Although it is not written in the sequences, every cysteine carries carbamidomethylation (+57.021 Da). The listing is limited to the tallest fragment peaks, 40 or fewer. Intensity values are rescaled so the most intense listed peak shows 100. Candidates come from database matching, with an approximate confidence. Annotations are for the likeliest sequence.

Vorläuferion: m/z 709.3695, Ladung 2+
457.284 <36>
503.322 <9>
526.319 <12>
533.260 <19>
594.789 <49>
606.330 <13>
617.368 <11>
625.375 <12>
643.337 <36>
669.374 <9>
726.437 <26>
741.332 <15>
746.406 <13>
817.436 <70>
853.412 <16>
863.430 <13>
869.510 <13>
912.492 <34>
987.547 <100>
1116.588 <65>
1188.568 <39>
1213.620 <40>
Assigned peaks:
- y4, 503.322
- y5 +N, 617.368
- y6 +E, 746.406
- y7 +A, 817.436
- y9 +GI, 987.547
- y10 +E, 1116.588
- y11-H2O^2, 606.330
Likeliest peptide: MGIEGIAENVKEK (0.90)
Chemical formula: C60H104N16O21S
Calculated monoisotopic mass: 1416.7283 Da
Intensity explained: 43%
Cleavages seen: 6 of 12
Neutral mass: 1416.724 Da
Order not shown by the fragments: M1-I3, G5-I6, V10-K13

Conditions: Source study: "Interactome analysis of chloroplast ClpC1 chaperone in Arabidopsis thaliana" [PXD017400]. The sample originates from Arabidopsis thaliana. Recorded for this sample: material: rosette leaf, StrepTactin affinity eluate. The protein sample was treated with trypsin for digestion. Source instrument: Q Exactive.